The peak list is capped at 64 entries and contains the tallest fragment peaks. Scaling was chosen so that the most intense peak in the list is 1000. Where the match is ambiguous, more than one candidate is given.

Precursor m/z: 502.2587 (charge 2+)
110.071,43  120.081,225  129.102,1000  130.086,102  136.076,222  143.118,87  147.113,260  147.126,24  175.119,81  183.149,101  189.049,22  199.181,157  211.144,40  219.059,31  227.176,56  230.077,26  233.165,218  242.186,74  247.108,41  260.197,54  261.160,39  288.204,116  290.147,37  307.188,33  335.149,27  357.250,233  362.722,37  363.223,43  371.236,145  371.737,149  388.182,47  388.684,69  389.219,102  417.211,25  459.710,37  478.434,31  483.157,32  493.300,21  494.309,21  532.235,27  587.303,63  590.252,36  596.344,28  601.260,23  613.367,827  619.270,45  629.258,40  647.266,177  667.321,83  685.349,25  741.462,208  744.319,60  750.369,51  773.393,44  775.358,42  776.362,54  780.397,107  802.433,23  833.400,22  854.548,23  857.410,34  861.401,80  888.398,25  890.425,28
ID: GIT[-18.0106]YDDPIK (85%)
PTMs: dehydration on T3
Molecular formula: C46H70N10O15
Mass error: +0.6 ppm
Matched intensity: 43%
From protein: Probable ATP-dependent RNA helicase DDX41 (DDX41, Q9UJV9)
Residues: 135-143
Organism: Homo sapiens
Precursor neutral mass: 1002.503 Da
Stretches of unproven order: G1-I2
Fragment ions:
129.102  y1-18
130.086  y1-17
136.076  Y immonium
143.118  a2
147.113  y1
242.186  y2-18
260.197  y2
357.250  y3
389.219  a4
417.211  b4
532.235  b5
587.303  y5
619.270  a6
629.258  b6-18
647.266  b6
744.319  b7
750.369  y6
833.400  y7
857.410  b8

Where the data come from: Taxon: Homo sapiens. The study asks how the deubiquitinase JOSD2 promotes non-small cell lung cancer growth, and it identifies LKB1 as a substrate whose kinase activity JOSD2 suppresses. Sample details: material: cell lysate affinity pull-down. Proteolytic enzyme: trypsin. Precursors were fragmented using HCD; instrument: Q Exactive Plus.